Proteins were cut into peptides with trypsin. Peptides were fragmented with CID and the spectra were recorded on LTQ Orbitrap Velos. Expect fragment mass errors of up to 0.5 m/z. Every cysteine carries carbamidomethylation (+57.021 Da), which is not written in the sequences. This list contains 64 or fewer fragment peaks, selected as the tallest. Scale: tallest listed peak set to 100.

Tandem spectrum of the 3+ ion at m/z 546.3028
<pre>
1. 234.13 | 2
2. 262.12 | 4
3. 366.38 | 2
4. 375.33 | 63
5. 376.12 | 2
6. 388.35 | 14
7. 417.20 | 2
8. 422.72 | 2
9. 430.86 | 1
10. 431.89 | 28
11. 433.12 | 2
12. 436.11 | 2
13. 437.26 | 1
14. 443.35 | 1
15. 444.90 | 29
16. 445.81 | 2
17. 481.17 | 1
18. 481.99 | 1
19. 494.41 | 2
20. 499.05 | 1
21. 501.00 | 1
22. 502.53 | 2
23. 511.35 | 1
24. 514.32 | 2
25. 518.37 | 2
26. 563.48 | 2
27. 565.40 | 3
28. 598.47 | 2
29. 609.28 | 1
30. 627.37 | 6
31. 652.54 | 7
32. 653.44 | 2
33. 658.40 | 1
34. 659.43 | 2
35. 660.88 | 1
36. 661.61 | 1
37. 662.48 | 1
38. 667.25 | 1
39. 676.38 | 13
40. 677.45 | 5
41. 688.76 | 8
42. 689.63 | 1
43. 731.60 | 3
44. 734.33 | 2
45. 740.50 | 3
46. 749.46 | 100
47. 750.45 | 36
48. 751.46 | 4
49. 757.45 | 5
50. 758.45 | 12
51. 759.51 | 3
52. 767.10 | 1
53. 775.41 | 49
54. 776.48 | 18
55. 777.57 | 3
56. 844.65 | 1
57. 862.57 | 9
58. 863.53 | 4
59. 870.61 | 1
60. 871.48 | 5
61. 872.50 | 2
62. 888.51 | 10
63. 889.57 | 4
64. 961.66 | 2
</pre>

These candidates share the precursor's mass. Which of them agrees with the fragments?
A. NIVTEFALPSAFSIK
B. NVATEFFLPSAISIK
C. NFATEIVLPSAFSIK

C (NFATEIVLPSAFSIK). Matched b and y ions by option: 9 for A, 2 for B and 15 for C.

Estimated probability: 99%
Explained peaks: 234.13 -> a2 | 262.12 -> b2 | 375.33 -> y7++ | 388.35 -> b7++ | 431.89 -> y8++ | 444.90 -> b8++ | 494.41 -> y4 | 565.40 -> y5 | 652.54 -> y6 | 653.44 -> y6 iso1 | 659.43 -> b6-NH3 | 676.38 -> b6 | 677.45 -> b6 iso1 | 749.46 -> y7 | 750.45 -> y7 iso1 | 757.45 -> b7-H2O | 758.45 -> b7-NH3 | 759.51 -> b7-NH3 iso1 | 775.41 -> b7 | 776.48 -> b7 iso1 | 862.57 -> y8 | 863.53 -> y8 iso1 | 871.48 -> b8-NH3 | 872.50 -> b8-NH3 iso1 | 888.51 -> b8 | 889.57 -> b8 iso1